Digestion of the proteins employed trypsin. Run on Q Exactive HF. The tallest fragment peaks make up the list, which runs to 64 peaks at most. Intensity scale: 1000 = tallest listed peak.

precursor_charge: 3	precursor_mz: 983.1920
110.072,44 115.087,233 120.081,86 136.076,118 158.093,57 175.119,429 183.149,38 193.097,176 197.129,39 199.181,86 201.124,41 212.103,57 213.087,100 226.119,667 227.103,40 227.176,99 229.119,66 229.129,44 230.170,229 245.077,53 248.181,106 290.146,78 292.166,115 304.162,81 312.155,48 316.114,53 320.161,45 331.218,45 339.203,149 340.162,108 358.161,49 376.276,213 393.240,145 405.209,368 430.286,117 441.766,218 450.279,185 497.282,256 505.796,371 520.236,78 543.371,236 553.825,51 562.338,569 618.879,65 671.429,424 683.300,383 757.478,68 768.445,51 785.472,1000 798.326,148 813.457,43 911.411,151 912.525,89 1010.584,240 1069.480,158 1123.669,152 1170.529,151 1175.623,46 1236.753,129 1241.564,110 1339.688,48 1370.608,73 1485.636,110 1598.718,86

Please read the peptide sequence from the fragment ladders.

At charge 3+, a precursor m/z of 983.1920 gives a neutral mass of 2946.554 Da.

The y series goes from the C-terminus, and its starting value is water plus a proton (19.018):
y1 175.119: +156.101 = R
y2 304.162: +129.043 = E
y3 405.209: +101.047 = T
y4 520.236: +115.027 = D
y5 683.300: +163.064 = Y
y6 798.326: +115.026 = D
y7 911.411: +113.085 = L/I
y9 1069.480: +158.069 = possibly A + S, or G + T
y10 1170.529: +101.049 = T
y11 1241.564: +71.035 = A
y12 1370.608: +129.044 = E
y13 1485.636: +115.028 = D
y14 1598.718: +113.082 = L/I
Intact peptide (MH+) less the final y ion: 1348.84 = an unread stretch

b series (read from the N-terminus; start 1.007, a proton):
b1 331.218: +330.211 = T with the terminal +229.16
b2 430.286: +99.068 = V
b3 543.371: +113.085 = L/I
b4 671.429: +128.058 = Q
b5 785.472: +114.043 = N
b7 1010.584: +225.112 = possibly P + Q
b8 1123.669: +113.085 = L/I
b9 1236.753: +113.084 = L/I

Across the two ladders, b 1236.753 to the complement of y 1598.718: 113.10 = L/I

Together the steps give (tmt)-TVLQN{225.112}LLLLDEAT{158.069}LDYDTER, with each open stretch written as its mass. Any L could be I.

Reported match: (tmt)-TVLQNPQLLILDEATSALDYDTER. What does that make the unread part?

225.112 Da is PQ, whose residues add up to 225.111.
158.069 Da is SA, whose residues add up to 158.069.
Total: 2946.539 Da calculated, 2946.554 Da from the precursor.

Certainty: 0.99
Annotation: 136.076: Y immonium | 158.093: y1-NH3 | 175.119: y1 | 199.181: internal LL-CO | 201.124: internal LD-CO | 212.103: internal NP | 226.119: internal PQ | 227.176: internal LL | 229.119: internal LD | 230.170: intact tag | 245.077: internal DE | 304.162: y2 | 316.114: internal DEA | 331.218: b1 | 339.203: internal PQL | 340.162: internal QNP | 358.161: internal LDE | 405.209: y3 | 430.286: b2 | 520.236: y4 | 543.371: b3 | 671.429: b4 | 683.300: y5 | 757.478: a5 | 768.445: b5-NH3 | 785.472: b5 | 798.326: y6 | 911.411: y7 | 1010.584: b7 | 1069.480: y9 | 1123.669: b8 | 1170.529: y10 | 1236.753: b9 | 1241.564: y11 | 1370.608: y12 | 1485.636: y13 | 1598.718: y14